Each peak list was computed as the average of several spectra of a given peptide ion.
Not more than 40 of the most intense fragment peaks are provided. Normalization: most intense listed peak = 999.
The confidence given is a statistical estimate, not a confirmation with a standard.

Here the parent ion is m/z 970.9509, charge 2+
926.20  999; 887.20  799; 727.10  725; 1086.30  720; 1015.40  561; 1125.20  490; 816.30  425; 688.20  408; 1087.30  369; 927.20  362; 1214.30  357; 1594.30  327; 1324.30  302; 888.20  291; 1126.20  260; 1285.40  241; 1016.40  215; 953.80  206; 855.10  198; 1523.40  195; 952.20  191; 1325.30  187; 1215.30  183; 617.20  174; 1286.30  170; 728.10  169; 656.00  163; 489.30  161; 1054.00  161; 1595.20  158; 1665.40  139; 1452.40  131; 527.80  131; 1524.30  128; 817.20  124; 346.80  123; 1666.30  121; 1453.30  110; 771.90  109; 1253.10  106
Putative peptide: Q[Gln->pyro-Glu]SAEEQAQAQAQAQAAAEK (confidence 99%)
Theoretical neutral mass: 1939.8872 Da; Explained intensity: 87%; Backbone bonds with an ion: 13 of 18; Protein's organism: Rattus norvegicus; Order not fixed by the main ion series: Q1-E4, E5-Q6, E18-K19
Explained peaks: 346.80 [y3], 617.20 [y6], 656.00 [b6], 688.20 [y7], 727.10 [b7], 728.10 [b7 M+1], 771.90 [y15++], 816.30 [y8], 817.20 [y8 M+1], 855.10 [b8], 887.20 [y9], 888.20 [y9 M+1], 926.20 [b9], 927.20 [b9 M+1], 1015.40 [y10], 1016.40 [y10 M+1], 1086.30 [y11], 1087.30 [y11 M+1], 1125.20 [b11], 1126.20 [b11 M+1], 1214.30 [y12], 1215.30 [y12 M+1], 1285.40 [y13], 1286.30 [y13 M+1], 1324.30 [b13], 1325.30 [b13 M+1], 1452.40 [b14], 1453.30 [b14 M+1], 1523.40 [b15], 1524.30 [b15 M+1], 1665.40 [b17], 1666.30 [b17 M+1]

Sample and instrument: The origin of the sample is Rattus norvegicus. Frag. method: CID. MS2 resolution: low (0.5 m/z tolerance).